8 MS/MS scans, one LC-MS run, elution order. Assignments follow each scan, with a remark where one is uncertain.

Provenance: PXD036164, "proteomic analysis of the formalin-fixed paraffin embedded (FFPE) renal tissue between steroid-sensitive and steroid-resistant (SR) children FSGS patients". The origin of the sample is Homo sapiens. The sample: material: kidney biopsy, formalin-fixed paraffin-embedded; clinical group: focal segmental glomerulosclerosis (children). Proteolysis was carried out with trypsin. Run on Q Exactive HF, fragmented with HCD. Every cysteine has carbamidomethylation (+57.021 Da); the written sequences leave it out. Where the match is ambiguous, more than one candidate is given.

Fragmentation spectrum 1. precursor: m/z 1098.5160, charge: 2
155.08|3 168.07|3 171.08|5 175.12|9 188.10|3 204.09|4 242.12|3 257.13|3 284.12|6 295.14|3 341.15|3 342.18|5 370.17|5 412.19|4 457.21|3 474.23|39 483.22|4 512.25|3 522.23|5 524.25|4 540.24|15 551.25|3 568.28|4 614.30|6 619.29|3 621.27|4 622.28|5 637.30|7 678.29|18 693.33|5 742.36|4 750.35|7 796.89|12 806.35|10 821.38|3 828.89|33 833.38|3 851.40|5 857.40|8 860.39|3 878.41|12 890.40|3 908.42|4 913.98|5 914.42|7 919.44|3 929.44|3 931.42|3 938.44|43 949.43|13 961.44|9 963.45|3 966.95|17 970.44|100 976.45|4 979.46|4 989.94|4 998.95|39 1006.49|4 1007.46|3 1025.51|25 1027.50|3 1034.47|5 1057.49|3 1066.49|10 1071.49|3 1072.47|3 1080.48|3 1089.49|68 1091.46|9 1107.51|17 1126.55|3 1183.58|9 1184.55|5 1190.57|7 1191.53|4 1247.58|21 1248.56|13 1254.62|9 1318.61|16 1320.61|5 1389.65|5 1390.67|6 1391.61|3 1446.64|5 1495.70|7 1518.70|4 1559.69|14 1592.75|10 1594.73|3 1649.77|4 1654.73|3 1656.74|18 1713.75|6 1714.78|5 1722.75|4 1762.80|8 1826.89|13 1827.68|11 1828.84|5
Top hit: GAAGP[Oxidation]P[Oxidation]GPP[Oxidation]GAAGTP[Oxidation]GLQGM[Oxidation]P[Oxidation]GER (0.75); else something else (0.25)
Explained peaks: int. GP = 155.08; int. GP[Oxidation] = 171.08; y1 = 175.12; int. AGP[Oxidation] = 242.12; b4 = 257.13; int. GP[Oxidation]P[Oxidation] = 284.12; int. GP[Oxidation]P[Oxidation]G = 341.15; a5 = 342.18; b5 = 370.17; y4-NH3 = 457.21; y4 = 474.23; b6 = 483.22; a7 = 512.25; b7-H2O = 522.23; b7 = 540.24; int. P[Oxidation]P[Oxidation]GPP[Oxidation]G = 551.25; b8-H2O = 619.29; y5 = 621.27; b8 = 637.30; y6 = 678.29; y7-CH4SO = 742.36; b9 = 750.35; y17-CH4SO²⁺ = 796.89; y7 = 806.35; y17²⁺ = 828.89; y18²⁺ = 857.40; b11-H2O = 860.39; b11 = 878.41; y8 = 919.44; b12-H2O = 931.42; y20-CH4SO²⁺ = 938.44; b12 = 949.43; y20-H2O²⁺ = 961.44; y21-CH4SO²⁺ = 966.95; y20²⁺ = 970.44; y9 = 976.45; y21-H2O²⁺ = 989.94; y21²⁺ = 998.95; y10-CH4SO = 1025.51; y22²⁺ = 1034.47; y10-H2O = 1071.49; y10-NH3 = 1072.47; y10 = 1089.49; b14 = 1107.51; y11-CH4SO = 1126.55; y11 = 1190.57; y12 = 1247.58; y13-CH4SO = 1254.62; y13 = 1318.61; y14 = 1389.65; b17 = 1390.67; y15 = 1446.64; b18 = 1518.70; y16 = 1559.69; y17 = 1656.74; b20 = 1722.75; b22-CH4SO = 1828.84

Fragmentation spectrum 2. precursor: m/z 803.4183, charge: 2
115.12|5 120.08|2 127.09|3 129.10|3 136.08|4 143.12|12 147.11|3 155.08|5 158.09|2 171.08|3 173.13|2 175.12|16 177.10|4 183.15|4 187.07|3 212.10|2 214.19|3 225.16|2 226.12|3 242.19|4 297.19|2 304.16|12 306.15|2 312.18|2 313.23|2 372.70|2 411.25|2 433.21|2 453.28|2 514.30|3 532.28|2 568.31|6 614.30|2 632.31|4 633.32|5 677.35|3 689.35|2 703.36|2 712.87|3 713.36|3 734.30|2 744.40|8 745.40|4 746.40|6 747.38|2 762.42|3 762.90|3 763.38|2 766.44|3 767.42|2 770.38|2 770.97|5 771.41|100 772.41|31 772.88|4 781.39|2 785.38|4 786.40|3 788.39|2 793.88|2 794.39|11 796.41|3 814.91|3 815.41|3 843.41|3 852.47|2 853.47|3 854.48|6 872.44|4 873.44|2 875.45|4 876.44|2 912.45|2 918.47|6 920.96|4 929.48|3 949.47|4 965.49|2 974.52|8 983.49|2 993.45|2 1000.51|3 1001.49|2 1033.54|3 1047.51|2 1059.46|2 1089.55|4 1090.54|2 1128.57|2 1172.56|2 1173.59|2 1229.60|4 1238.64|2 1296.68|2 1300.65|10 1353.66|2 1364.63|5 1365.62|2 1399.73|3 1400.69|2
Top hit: K[Methyl]VAGM[Oxidation]DVELTVEER (0.90)
PTMs: methylation on K1 and oxidation on M5
Explained intensity: 44%
Bond coverage: 11 of 13
Explained peaks: a1 = 115.12; y1-NH3 = 158.09; y1 = 175.12; a2 = 214.19; b2-NH3 = 225.16; b2 = 242.19; y2 = 304.16; b3 = 313.23; y3 = 433.21; b5-CH4SO = 453.28; y4 = 532.28; b6-CH4SO = 568.31; b6-H2O = 614.30; b6 = 632.31; y5 = 633.32; b7-H2O = 713.36; y6 = 746.40; precursor-CH4SO²⁺ = 771.41; b8-NH3 = 843.41; y7 = 875.45; y8 = 974.52; y9 = 1089.55; y12-CH4SO = 1300.65; y12 = 1364.63

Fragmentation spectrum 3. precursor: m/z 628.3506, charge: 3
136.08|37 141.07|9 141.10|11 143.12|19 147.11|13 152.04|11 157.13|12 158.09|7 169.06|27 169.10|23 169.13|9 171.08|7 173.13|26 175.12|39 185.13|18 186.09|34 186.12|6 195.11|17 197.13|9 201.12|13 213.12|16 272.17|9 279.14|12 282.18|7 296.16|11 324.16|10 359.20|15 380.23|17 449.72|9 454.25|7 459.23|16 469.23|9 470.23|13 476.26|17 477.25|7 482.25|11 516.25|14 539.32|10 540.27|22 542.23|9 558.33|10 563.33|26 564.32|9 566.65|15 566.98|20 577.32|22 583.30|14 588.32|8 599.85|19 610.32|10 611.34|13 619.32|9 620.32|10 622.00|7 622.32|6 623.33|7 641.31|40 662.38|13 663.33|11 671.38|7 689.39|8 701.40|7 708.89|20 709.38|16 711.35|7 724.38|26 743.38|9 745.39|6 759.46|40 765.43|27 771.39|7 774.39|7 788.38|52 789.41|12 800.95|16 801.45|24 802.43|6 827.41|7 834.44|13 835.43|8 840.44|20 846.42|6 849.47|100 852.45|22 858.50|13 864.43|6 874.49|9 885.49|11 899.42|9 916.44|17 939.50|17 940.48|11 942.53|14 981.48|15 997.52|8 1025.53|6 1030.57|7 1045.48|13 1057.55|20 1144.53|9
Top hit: GQPALWDK[Methyl]DVPVYKPR (0.65); else GQPALWDKD[Methyl]VPVYKPR (0.20); else something else (0.15)
Explained peaks (first sequence): imm(Y) = 136.08; a2 = 158.09; b2-NH3 = 169.06; y1 = 175.12; b2 = 186.09; y2 = 272.17; int. PAL = 282.18; y6²⁺ = 380.23; y9²⁺ = 558.33; y4 = 563.33; y14³⁺ = 566.65; y14³⁺ iso1 = 566.98; y11²⁺ = 708.89; y6 = 759.46; y12²⁺ = 765.43; y13²⁺ = 800.95; y13²⁺ iso1 = 801.45; y14²⁺ = 849.47

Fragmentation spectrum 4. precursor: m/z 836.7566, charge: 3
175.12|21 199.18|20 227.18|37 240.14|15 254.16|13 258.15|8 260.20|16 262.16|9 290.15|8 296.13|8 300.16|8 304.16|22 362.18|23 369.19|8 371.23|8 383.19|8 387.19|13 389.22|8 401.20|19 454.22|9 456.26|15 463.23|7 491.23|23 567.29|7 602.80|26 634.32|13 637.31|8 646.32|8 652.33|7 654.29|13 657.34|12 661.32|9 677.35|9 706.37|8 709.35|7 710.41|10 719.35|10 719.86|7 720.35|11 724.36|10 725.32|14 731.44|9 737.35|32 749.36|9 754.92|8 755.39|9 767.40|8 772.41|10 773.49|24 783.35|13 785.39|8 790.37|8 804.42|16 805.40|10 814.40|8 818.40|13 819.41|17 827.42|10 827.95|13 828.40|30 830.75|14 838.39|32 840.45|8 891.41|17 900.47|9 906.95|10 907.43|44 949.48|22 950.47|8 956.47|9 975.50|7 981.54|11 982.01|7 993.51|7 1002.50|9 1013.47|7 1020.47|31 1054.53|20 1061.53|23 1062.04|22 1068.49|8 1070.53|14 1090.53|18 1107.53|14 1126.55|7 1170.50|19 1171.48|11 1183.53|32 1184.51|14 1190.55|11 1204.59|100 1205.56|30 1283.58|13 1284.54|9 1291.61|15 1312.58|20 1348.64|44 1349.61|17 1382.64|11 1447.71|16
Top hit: no peptide assigned

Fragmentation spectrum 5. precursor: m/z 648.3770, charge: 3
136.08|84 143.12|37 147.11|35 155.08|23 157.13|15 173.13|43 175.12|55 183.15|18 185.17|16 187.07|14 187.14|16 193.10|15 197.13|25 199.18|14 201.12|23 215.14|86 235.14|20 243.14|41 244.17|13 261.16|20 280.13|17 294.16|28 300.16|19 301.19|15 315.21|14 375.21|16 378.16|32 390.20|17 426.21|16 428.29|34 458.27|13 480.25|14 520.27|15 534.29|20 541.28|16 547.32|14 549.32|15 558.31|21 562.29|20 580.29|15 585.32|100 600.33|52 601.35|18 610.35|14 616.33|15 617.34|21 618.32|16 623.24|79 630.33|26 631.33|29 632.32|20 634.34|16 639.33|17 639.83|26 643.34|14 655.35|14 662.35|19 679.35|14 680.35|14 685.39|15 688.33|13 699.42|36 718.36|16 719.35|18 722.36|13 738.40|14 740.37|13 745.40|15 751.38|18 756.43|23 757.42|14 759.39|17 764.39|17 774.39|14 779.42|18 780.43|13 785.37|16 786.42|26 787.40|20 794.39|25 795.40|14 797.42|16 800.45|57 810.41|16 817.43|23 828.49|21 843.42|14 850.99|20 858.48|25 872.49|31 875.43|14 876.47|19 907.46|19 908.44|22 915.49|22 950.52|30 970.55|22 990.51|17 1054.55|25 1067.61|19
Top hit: none found

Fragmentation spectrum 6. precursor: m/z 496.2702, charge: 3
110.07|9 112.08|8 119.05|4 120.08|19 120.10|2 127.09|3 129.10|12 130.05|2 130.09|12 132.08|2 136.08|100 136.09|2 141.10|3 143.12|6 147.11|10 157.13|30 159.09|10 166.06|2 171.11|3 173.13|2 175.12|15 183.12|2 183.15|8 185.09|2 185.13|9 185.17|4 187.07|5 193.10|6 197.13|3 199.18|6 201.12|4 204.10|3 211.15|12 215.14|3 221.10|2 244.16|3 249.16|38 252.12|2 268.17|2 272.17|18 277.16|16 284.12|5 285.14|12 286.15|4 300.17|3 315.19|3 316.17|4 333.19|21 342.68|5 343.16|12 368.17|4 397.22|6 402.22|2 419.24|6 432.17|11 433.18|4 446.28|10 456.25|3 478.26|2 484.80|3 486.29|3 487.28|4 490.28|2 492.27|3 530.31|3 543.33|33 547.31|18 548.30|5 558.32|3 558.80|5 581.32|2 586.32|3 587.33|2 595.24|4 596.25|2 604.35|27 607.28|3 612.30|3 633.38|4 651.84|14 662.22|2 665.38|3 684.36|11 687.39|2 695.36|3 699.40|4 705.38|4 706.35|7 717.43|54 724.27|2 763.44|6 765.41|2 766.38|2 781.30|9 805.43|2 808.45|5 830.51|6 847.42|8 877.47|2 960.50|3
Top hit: ALGEK[Formyl]LYHGAPFR (0.90)
PTMs: formylation on K5
Explained intensity: 34%
Bond coverage: 9 of 12
Explained peaks: imm(H) = 110.07; imm(F) = 120.08; imm(Y) = 136.08; a2 = 157.13; y1 = 175.12; b2 = 185.13; int. APF = 316.17; y6²⁺ = 342.68; int. GEK[Formyl] = 343.16; b7²⁺ = 402.22; y3 = 419.24; y4 = 490.28; y5 = 547.31; y9²⁺ = 558.80; y11²⁺ = 651.84; y6 = 684.36; y7 = 847.42; y8 = 960.50

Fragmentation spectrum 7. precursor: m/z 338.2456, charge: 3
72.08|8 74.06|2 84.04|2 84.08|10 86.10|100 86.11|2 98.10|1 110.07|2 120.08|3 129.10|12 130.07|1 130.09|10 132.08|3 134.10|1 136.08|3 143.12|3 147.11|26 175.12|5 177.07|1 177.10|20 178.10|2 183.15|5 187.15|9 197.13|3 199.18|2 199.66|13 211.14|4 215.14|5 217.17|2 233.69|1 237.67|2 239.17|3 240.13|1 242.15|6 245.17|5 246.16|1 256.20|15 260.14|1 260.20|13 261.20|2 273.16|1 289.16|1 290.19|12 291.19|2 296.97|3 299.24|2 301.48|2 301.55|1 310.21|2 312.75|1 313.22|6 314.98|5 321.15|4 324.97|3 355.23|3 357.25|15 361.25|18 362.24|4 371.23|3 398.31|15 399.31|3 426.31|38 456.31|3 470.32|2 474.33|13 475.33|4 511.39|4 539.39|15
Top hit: VK[Dimethyl]GLILTLK (0.85); else something else (0.15)
PTMs: dimethylation on K2
Explained intensity: 66%
Bond coverage: 7 of 8
Explained peaks: imm(V) = 72.08; y1²⁺ = 74.06; imm(K-NH3) = 84.08; imm(L/I) = 86.10; y1-H2O = 129.10; y1-NH3 = 130.09; y1 = 147.11; int. LT-CO = 187.15; int. LT-H2O = 197.13; int. LT = 215.14; y4²⁺ = 237.67; b2-NH3 = 239.17; b2 = 256.20; y2 = 260.20; b5-H2O²⁺ = 261.20; b3 = 313.22; y3 = 361.25; a4 = 398.31; b4 = 426.31; y4-H2O = 456.31; y4 = 474.33; b5 = 539.39

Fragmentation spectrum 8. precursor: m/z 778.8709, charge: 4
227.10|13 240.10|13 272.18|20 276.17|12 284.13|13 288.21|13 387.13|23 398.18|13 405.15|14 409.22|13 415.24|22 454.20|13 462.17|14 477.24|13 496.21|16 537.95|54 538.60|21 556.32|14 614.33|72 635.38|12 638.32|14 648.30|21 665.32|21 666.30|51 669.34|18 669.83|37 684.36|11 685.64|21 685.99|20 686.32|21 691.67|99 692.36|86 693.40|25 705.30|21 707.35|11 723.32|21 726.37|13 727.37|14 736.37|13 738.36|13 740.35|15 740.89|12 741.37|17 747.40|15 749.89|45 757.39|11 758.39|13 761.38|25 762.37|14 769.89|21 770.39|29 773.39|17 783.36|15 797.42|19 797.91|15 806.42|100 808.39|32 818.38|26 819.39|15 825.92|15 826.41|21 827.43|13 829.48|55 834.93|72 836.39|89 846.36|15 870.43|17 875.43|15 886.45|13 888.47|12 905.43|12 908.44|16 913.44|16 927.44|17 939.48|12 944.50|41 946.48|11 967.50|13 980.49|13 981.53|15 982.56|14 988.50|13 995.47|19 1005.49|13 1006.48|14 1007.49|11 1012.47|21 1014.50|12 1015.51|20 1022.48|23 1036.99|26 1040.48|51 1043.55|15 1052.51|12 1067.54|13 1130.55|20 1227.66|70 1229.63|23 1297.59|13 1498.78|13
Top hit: GFP[Oxidation]GPP[Oxidation]GP[Oxidation]DGLP[Oxidation]GSM[Oxidation]GP[Oxidation]P[Oxidation]GTPSVDHGFLVTR (0.15); else GFP[Oxidation]GP[Oxidation]P[Oxidation]GPDGLP[Oxidation]GSM[Oxidation]GP[Oxidation]P[Oxidation]GTPSVDHGFLVTR (0.15); else something else (0.70)
Explained peaks (first sequence): y2 = 276.17; int. P[Oxidation]GP[Oxidation] = 284.13; int. P[Oxidation]GSM[Oxidation] = 405.15; y7²⁺ = 415.24; b5-H2O = 454.20; y15³⁺ = 537.95; y11²⁺ = 614.33; y5 = 635.38; y13-H2O²⁺ = 684.36; y20³⁺ = 691.67; y14-H2O²⁺ = 740.89; y14-NH3²⁺ = 741.37; y14²⁺ = 749.89; y15-H2O²⁺ = 797.42; y15-NH3²⁺ = 797.91; y15²⁺ = 806.42; y16-H2O²⁺ = 825.92; y16-NH3²⁺ = 826.41; y7 = 829.48; y16²⁺ = 834.93; y17²⁺ = 908.44; y27³⁺ = 913.44; y8 = 944.50; y19²⁺ = 980.49; a11 = 1012.47; b11-H2O = 1022.48; y20²⁺ = 1036.99; b11 = 1040.48; y11 = 1227.66; b14 = 1297.59; y14 = 1498.78